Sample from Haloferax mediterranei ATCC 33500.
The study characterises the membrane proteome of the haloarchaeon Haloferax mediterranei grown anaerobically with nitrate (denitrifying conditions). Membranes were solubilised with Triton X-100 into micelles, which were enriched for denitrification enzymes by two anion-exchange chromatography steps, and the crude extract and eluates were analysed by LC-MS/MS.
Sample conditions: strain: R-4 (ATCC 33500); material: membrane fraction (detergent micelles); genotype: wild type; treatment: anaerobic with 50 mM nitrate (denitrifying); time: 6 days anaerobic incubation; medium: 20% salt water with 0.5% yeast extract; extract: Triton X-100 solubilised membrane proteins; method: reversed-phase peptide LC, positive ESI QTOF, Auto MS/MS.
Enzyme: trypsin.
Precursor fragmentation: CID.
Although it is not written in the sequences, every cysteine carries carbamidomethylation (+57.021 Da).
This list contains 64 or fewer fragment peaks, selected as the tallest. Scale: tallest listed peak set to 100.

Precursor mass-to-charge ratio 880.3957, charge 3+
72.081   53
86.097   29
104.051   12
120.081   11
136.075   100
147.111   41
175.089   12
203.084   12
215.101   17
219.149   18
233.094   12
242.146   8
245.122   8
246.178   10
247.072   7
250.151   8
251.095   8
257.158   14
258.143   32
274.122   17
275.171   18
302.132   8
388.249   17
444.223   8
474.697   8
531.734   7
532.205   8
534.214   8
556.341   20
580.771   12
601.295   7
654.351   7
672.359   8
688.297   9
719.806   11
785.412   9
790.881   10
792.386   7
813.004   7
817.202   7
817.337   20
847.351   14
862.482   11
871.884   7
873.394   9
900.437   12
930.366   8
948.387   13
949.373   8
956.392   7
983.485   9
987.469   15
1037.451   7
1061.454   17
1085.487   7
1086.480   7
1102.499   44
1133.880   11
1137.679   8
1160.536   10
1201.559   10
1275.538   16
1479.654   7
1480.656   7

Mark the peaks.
{"y1": 147.111, "y2": 275.171, "y3": 388.249, "y5": 556.341, "y7": 785.412, "y8": 900.437, "y9": 987.469, "y10": 1102.499, "y11": 1201.559, "y11(2+)": 601.295, "y13": 1479.654, "b2": 203.084, "b3": 274.122, "b5": 532.205, "b7": 688.297, "b8": 817.337, "b9": 948.387, "b10": 1061.454, "b11": 1160.536, "b12": 1275.538, "y2-18": 257.158, "y2-17": 258.143, "y6-17": 654.351, "y10-17": 1085.487, "b9-18": 930.366, "a2": 175.089, "internal-VD": 215.101, "internal-VDS": 302.132, "imm. V": 72.081, "imm. L/I": 86.097, "imm. M": 104.051, "imm. Y": 136.075, "y13+i": 1480.656}

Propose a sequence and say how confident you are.
1. MAAEEGVEMLVDYVDSDNDPALQK - confident

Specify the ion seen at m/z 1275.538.
At m/z 1275.538 the ion is b12, which denotes the first 12 residues (MAAEEGVEMLVD), charge 1+.

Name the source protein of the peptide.
HEAT repeat domain-containing protein (HFX_1018, I3R3C6), residues 283 to 306.

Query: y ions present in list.
y1, y2, y3, y5, y7, y8, y9, y10, y11 and y13.

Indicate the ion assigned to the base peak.
Assignment for m/z 136.075: imm. Y, i.e. the immonium ion of tyrosine.